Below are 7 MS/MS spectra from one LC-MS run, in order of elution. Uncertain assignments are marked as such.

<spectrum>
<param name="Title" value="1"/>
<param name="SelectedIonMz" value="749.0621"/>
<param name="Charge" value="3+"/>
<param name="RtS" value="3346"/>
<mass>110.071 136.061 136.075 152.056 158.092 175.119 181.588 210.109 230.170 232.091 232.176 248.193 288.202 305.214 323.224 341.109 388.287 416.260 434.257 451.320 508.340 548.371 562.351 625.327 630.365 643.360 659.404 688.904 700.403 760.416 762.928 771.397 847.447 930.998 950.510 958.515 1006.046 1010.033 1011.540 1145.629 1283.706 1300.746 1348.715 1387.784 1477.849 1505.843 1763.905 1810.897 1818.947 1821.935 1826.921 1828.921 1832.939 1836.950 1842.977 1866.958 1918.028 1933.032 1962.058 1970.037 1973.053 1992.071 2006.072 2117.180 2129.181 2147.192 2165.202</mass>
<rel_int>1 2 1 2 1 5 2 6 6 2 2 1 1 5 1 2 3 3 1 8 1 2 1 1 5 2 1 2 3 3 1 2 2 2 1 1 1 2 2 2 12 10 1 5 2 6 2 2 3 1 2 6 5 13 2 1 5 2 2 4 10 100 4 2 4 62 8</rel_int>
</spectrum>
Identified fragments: 158.092 [y1-NH3] | 175.119 [y1] | 288.202 [y2] | 305.214 [intact tag] | 416.260 [y3] | 562.351 [b2] | 625.327 [y5-NH3] | 688.904 [b7-H3PO4²⁺] | 760.416 [b4-H3PO4] | 771.397 [y6] | 847.447 [b5-H3PO4] | 1300.746 [y8] | 1387.784 [y9] | 1505.843 [b8-H3PO4]
First choice: (+42.01)-SK(+304.21)S(+79.97)ESPK(+304.21)EPEQLR (0.75) or (+42.01)-SK(+304.21)SES(+79.97)PK(+304.21)EPEQLR (0.20) or (+42.01)-S(+79.97)K(+304.21)SESPK(+304.21)EPEQLR (0.05)
Positional isomers that this scan does not fully resolve.
Protein: Heterogeneous nuclear ribonucleoprotein A1 (Hnrnpa1, P49312)
Residues: 2-14
Neutral mass: 2244.164 Da

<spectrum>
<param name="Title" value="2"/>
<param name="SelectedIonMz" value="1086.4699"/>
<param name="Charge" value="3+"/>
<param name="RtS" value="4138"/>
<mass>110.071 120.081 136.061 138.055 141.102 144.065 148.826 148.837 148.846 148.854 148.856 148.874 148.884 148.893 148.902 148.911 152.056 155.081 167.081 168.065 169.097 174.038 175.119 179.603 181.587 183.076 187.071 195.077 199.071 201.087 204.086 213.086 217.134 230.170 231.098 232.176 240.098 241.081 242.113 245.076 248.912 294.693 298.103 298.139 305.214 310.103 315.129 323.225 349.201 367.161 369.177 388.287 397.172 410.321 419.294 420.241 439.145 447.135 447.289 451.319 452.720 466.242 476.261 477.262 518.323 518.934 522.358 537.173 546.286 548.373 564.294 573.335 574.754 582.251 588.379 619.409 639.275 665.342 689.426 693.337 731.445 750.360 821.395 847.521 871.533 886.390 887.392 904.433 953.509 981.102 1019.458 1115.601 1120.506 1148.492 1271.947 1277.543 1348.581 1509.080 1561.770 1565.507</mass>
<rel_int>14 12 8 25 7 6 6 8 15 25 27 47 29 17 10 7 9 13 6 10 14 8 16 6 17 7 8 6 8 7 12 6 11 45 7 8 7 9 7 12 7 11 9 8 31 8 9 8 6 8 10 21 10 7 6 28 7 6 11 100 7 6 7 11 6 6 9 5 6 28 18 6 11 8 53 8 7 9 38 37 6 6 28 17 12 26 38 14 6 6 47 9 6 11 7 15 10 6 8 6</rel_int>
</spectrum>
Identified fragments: 110.071 [imm. H] | 120.081 [imm. F] | 294.693 [y2²⁺] | 305.214 [intact tag] | 420.241 [b1] | 447.135 [internal SDDE] | 451.319 [y1] | 477.262 [b2] | 546.286 [b3-H2O] | 564.294 [b3] | 588.379 [y2] | 665.342 [a4] | 689.426 [y3] | 693.337 [b4] | 821.395 [b5] | 871.533 [y5-CH4SO] | 904.433 [b6-H3PO4] | 1019.458 [b7-H3PO4] | 1115.601 [y7-CH4SO] | 1148.492 [b8-H3PO4] | 1277.543 [b9-H3PO4] | 1348.581 [b10-H3PO4]
First choice: (+304.21)-DGSEQT(+79.97)DEEAEGPFSDDEM(+15.99)VTHK(+304.21) (0.99)
Precursor mass error: -0.3 ppm
Cleavages seen: 8 of 22
Protein: Receptor expression-enhancing protein 3 (Reep3, Q99KK1)
Residues: 195-217
Neutral mass: 3256.388 Da
Residues the ladder does not order: T6-V20

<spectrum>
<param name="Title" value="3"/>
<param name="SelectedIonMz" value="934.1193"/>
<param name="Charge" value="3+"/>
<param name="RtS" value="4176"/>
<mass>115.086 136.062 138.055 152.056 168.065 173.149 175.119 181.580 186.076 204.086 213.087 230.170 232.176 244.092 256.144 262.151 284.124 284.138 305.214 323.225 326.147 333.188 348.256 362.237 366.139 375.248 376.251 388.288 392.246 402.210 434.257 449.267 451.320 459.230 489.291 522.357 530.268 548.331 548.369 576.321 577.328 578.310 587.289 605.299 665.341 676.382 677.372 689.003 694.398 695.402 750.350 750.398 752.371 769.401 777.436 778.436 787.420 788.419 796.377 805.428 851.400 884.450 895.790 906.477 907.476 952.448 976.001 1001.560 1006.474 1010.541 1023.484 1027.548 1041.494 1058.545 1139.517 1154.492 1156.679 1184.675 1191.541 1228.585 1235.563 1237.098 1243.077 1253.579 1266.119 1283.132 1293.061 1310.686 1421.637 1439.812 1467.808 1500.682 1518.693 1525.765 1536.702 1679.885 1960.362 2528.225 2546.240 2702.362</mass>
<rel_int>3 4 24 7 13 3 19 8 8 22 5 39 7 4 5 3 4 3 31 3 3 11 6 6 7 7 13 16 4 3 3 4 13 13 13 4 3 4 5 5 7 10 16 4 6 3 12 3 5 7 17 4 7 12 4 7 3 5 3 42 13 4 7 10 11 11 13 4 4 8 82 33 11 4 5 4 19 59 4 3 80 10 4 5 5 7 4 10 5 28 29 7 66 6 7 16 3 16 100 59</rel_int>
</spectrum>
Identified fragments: 175.119 [y1] | 262.151 [y2] | 284.124 [internal PDA] | 305.214 [intact tag] | 333.188 [y3] | 362.237 [b1] | 402.210 [y4-H3PO4] | 449.267 [b2] | 459.230 [y5-H3PO4] | 530.268 [y6-H3PO4] | 578.310 [b3] | 587.289 [y7-H3PO4] | 665.341 [b4] | 750.350 [y8-H3PO4] | 752.371 [b5] | 851.400 [y9-H3PO4] | 952.448 [y10-H3PO4] | 976.001 [y16-H3PO4²⁺] | 1023.484 [y11-H3PO4] | 1058.545 [b14²⁺] | 1156.679 [a6] | 1184.675 [b6] | 1235.563 [y13-H3PO4] | 1421.637 [y14-H3PO4] | 1439.812 [a8] | 1467.808 [b8] | 1518.693 [y15-H3PO4] | 1679.885 [b10]
First choice: (+304.21)-GSESSK(+304.21)PWPDATTYGAGS(+79.97)ASR (0.98)
Precursor mass error: -0.0 ppm
Cleavages seen: 12 of 20
Protein: Thyroid hormone receptor-associated protein 3 (Thrap3, Q569Z6)
Residues: 216-236
Neutral mass: 2799.336 Da
Residues the ladder does not order: P7-W8, P9-D10, A11-Y14, G15-S18

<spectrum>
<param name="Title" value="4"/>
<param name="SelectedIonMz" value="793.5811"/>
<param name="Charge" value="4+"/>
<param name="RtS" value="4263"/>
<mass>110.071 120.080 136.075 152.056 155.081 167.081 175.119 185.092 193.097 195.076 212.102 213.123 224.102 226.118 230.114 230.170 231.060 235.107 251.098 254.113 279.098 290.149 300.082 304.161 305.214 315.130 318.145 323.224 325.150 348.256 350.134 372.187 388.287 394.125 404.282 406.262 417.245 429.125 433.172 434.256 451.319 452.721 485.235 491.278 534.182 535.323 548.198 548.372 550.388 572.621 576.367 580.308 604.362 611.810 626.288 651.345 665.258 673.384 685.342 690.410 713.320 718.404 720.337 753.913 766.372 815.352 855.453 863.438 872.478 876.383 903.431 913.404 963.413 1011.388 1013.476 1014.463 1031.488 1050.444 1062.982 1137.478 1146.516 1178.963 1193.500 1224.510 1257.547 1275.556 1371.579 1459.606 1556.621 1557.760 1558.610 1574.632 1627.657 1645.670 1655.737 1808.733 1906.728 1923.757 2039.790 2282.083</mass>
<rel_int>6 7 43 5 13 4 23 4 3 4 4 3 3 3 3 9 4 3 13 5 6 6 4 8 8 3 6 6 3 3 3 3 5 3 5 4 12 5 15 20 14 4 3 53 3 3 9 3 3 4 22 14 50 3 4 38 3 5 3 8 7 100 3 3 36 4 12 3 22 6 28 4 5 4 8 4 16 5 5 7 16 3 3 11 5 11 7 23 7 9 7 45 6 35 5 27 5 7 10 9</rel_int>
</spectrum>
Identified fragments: 110.071 [imm. H] | 136.075 [imm. Y] | 155.081 [internal PG] | 175.119 [y1] | 212.102 [internal NP] | 231.060 [internal DD] | 235.107 [internal YA] | 279.098 [internal YD] | 304.161 [y2] | 305.214 [intact tag] | 318.145 [internal PGY] | 350.134 [internal DYA] | 394.125 [internal YDD] | 406.262 [a1] | 417.245 [y3] | 433.172 [internal PGYD] | 434.256 [b1] | 491.278 [b2] | 548.198 [internal PGYDD] | 576.367 [a3] | 580.308 [y4] | 604.362 [b3] | 651.345 [y5] | 690.410 [a4] | 718.404 [b4] | 766.372 [y6] | 855.453 [b6-NH3] | 872.478 [b6] | 903.431 [y7] | 1013.476 [y8-H2O] | 1014.463 [y8-NH3] | 1031.488 [y8] | 1146.516 [y9] | 1257.547 [y10-H2O] | 1275.556 [y10] | 1459.606 [y12-H3PO4] | 1574.632 [y13-H3PO4] | 1645.670 [y14-H3PO4] | 1808.733 [y15-H3PO4] | 1923.757 [y16-H3PO4]
First choice: (+304.21)-EGINPGYDDYADS(+79.97)DEDQHDAYLER (0.99)
Precursor mass error: +0.1 ppm
Cleavages seen: 15 of 23
Protein: FACT complex subunit SSRP1 (Ssrp1, Q08943)
Residues: 432-455
Neutral mass: 3170.295 Da
Residues the ladder does not order: P5-G6, Y7-D14

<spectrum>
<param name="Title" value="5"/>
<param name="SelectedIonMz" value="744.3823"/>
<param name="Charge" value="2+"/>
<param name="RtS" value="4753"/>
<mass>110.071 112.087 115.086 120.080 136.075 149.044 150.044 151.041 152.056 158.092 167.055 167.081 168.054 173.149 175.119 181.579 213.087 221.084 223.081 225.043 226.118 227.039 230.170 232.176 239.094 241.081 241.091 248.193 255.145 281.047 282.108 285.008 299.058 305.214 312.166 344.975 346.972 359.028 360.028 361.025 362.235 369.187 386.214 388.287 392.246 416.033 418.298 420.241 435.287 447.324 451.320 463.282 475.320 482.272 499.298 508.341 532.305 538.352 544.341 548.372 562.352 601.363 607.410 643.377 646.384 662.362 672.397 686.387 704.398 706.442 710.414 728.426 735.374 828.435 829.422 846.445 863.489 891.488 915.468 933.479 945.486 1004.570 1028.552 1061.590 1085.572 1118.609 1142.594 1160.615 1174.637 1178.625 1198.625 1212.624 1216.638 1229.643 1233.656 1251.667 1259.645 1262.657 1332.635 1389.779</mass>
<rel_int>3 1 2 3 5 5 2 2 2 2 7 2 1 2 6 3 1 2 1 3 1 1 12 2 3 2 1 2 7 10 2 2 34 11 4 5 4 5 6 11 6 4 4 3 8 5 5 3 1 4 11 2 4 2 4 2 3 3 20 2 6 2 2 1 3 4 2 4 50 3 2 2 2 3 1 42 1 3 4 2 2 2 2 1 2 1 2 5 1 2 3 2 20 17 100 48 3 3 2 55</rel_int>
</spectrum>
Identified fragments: 112.087 [imm. R-NH3] | 136.075 [imm. Y] | 158.092 [y1-NH3] | 175.119 [y1] | 255.145 [y2-NH3] | 305.214 [intact tag] | 312.166 [y3-NH3] | 362.235 [b1] | 369.187 [y4-NH3] | 386.214 [y4] | 447.324 [a2] | 475.320 [b2] | 482.272 [y5-NH3] | 499.298 [y5] | 544.341 [b3-H3PO4] | 662.362 [y6] | 728.426 [b5-H3PO4] | 735.374 [precursor-H2O²⁺] | 828.435 [y8-H2O] | 829.422 [y8-NH3] | 846.445 [y8] | 891.488 [b6-H3PO4] | 915.468 [y9-H3PO4] | 1004.570 [b7-H3PO4] | 1028.552 [y10-H3PO4] | 1061.590 [b8-H3PO4] | 1118.609 [b9-H3PO4]
First choice: (+304.21)-GLS(+79.97)PSYLGGPR (0.99)
Precursor mass error: -0.4 ppm
Cleavages seen: 7 of 10
Protein: Death-inducer obliterator 1 (Dido1, Q8C9B9)
Residues: 1838-1848
Neutral mass: 1486.750 Da
Residues the ladder does not order: P4-S5, G8-P10

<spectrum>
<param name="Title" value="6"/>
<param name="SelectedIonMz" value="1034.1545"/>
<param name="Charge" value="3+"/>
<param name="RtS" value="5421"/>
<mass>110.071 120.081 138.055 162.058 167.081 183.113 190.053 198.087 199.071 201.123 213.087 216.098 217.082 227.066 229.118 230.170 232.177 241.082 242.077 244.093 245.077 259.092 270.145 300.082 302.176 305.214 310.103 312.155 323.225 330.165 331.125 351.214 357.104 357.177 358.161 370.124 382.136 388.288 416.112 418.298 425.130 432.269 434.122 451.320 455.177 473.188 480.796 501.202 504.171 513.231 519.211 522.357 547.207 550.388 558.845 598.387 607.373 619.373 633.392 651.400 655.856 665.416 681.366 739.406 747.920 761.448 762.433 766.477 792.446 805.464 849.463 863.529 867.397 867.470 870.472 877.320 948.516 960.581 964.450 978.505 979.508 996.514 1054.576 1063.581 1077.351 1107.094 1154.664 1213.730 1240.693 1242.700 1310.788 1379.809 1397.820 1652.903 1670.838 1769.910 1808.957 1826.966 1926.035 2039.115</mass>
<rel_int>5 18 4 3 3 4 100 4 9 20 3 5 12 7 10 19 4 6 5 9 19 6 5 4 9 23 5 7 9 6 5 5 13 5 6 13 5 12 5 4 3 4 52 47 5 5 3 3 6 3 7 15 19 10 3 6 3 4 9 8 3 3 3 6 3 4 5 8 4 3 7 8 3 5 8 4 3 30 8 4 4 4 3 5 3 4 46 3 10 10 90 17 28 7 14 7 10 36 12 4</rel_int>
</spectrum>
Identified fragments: 120.081 [imm. F] | 162.058 [a1] | 183.113 [internal SL-H2O] | 190.053 [b1] | 198.087 [internal QS-H2O] | 201.123 [internal SL] | 216.098 [internal QS] | 217.082 [internal ED-CO] | 227.066 [internal ED-H2O] | 229.118 [internal DI] | 244.093 [internal DQ] | 245.077 [internal ED] | 305.214 [intact tag] | 331.125 [internal DQS] | 351.214 [internal PPR] | 357.177 [internal IDQ] | 358.161 [internal EDI] | 370.124 [b3-CH4SO] | 416.112 [b3-H2O] | 432.269 [y5²⁺] | 434.122 [b3] | 451.320 [y1] | 473.188 [internal EDID] | 480.796 [y6²⁺] | 519.211 [a4] | 547.207 [b4] | 558.845 [y7²⁺] | 598.387 [y2] | 607.373 [y8²⁺] | 747.920 [y11-H3PO4²⁺] | 766.477 [y4] | 863.529 [y5] | 870.472 [y14-H3PO4²⁺] | 877.320 [b7] | 960.581 [y6] | 1063.581 [y18-H3PO4²⁺] | 1107.094 [y19-H3PO4²⁺] | 1213.730 [y8] | 1310.788 [y9] | 1379.809 [y10-H3PO4] | 1652.903 [y13-H3PO4] | 1826.966 [y15-H3PO4] | 1926.035 [y16-H3PO4] | 2039.115 [y17-H3PO4]
First choice: (+42.01)-M(+15.99)EDIDQSSLVSSSADS(+79.97)PPRPPPAFK(+304.21) (0.80) or (+42.01)-M(+15.99)EDIDQSSLVSSS(+79.97)ADSPPRPPPAFK(+304.21) (0.15)
Positional isomers that this scan does not fully resolve.
Protein: Reticulon-4 (Rtn4, Q99P72)
Residues: 1-25
Neutral mass: 3099.442 Da

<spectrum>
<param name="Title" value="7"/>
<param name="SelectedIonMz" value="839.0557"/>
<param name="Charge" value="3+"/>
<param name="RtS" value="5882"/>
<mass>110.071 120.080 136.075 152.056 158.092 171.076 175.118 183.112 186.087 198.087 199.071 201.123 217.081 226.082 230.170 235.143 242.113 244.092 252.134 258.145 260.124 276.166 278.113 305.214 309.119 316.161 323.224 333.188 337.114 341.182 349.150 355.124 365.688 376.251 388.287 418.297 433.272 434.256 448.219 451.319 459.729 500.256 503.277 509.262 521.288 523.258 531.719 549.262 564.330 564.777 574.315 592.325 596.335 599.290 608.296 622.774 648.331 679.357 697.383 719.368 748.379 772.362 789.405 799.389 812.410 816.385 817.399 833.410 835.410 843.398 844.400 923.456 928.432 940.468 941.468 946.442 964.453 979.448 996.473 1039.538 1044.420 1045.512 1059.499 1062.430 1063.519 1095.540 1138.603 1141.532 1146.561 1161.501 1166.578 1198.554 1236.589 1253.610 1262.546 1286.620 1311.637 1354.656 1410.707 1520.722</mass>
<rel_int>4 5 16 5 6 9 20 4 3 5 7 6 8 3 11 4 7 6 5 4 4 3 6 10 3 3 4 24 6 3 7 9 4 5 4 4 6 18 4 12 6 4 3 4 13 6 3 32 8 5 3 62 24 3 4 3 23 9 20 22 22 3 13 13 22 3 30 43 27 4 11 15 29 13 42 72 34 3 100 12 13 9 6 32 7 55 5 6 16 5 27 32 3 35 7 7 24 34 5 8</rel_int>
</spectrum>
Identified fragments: 136.075 [imm. Y] | 158.092 [y1-NH3] | 175.118 [y1] | 183.112 [internal VT-H2O] | 186.087 [internal NA] | 199.071 [internal SE-H2O] | 201.123 [internal VT] | 217.081 [internal SE] | 242.113 [internal TSA-H2O] | 258.145 [internal SAV] | 260.124 [internal TSA] | 276.166 [y2] | 278.113 [internal YN] | 305.214 [intact tag] | 316.161 [y3-NH3] | 333.188 [y3] | 349.150 [internal YNA] | 434.256 [b1] | 448.219 [internal AVYN] | 503.277 [b2-H2O] | 521.288 [b2] | 549.262 [y5] | 564.330 [a3] | 574.315 [b3-H2O] | 592.325 [b3] | 648.331 [y6] | 679.357 [b4] | 719.368 [y7] | 748.379 [b5-H2O] | 816.385 [y8-NH3] | 833.410 [y8] | 835.410 [b6-H3PO4] | 964.453 [b7-H3PO4] | 979.448 [y9-NH3] | 996.473 [y9] | 1044.420 [b7-H2O] | 1062.430 [b7] | 1063.519 [b8-H3PO4] | 1095.540 [y10] | 1161.501 [b8] | 1166.578 [y11] | 1236.589 [y12-NH3] | 1253.610 [y12] | 1262.546 [b9] | 1354.656 [y13]
First choice: (+304.21)-ESASSS(+79.97)EVTSAVYNAVSEGTR (0.55) or (+304.21)-ESASS(+79.97)SEVTSAVYNAVSEGTR (0.40)
Positional isomers that this scan does not fully resolve.
Protein: Zinc transporter ZIP6 (Slc39a6, Q8C145)
Residues: 187-207
Neutral mass: 2514.145 Da
Looks chimeric with: (+304.21)-AGYTDQVVIGM(+15.99)DVAASEFYR [z=3] - 433.272 [b2] | 596.335 [b3] | 697.383 [b4] | 772.362 [y6] | 812.410 [b5] | 843.398 [y7] | 940.468 [b6] | 1039.538 [b7] | 1138.603 [b8]

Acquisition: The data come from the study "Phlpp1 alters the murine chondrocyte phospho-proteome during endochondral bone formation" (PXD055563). Derived from Mus musculus. Conditions of this sample: material: chondrocytes; extract: phosphopeptide enriched (Fe-NTA); fraction: 12. Proteolysis: trypsin. Data were collected on Orbitrap Fusion Lumos.